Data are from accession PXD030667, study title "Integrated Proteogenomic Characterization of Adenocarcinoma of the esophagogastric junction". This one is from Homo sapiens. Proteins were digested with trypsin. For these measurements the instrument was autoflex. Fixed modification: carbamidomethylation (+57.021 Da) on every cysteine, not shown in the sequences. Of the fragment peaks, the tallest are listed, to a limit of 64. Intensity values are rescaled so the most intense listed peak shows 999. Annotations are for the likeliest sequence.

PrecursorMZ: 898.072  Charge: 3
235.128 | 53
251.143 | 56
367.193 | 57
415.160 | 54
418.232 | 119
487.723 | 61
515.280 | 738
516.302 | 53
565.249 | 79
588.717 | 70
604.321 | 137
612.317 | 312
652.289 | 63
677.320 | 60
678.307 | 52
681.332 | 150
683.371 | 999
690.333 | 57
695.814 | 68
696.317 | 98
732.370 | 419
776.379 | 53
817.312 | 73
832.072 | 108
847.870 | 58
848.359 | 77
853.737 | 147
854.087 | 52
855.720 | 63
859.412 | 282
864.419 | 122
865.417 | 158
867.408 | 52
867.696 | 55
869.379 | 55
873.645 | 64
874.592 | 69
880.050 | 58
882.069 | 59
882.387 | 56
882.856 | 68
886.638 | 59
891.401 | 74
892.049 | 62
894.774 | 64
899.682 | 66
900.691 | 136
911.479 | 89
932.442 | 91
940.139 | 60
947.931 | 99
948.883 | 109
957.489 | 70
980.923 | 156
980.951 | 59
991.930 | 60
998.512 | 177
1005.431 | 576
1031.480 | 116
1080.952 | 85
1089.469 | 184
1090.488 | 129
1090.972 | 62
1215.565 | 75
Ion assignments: y4 = 418.232, y5 = 515.280, y7 = 683.371, y9 = 911.479, y10 = 998.512, y12++ = 612.317, y13++ = 695.814, y18++ = 980.923, b5 = 604.321, b6 = 732.370, b8 = 957.489, b10 = 1215.565, b14++ = 847.870, b16++ = 948.883, b17++ = 1005.431, b19++ = 1089.469, y14-H3PO4++ = 690.333, b15-H2O++ = 882.387, b15-NH3++ = 882.856, b19-NH3++ = 1080.952, p-H3PO4+++ = 865.417, y13++ M+1 = 696.317
Putative peptide: IHPQQQPQEESS(+79.97)PQSDIPAPPSSK [85%]; alternatively IHPQQQPQEES(+79.97)SPQSDIPAPPSSK [10%]
The site of the modification is ambiguous.
PTMs: phosphorylation on S12 | Monoisotopic mass: 2691.2178 Da | Share of listed intensity explained: 59% | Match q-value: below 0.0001 | Protein match: Neutrophil cytosol factor 2 (NCF2, P19878) | Organism: Homo sapiens | Observed mass: 2691.194 Da | Stretches of unproven order: I1-Q5, P7-Q8, P13-Q14, P18-A19, P21-K24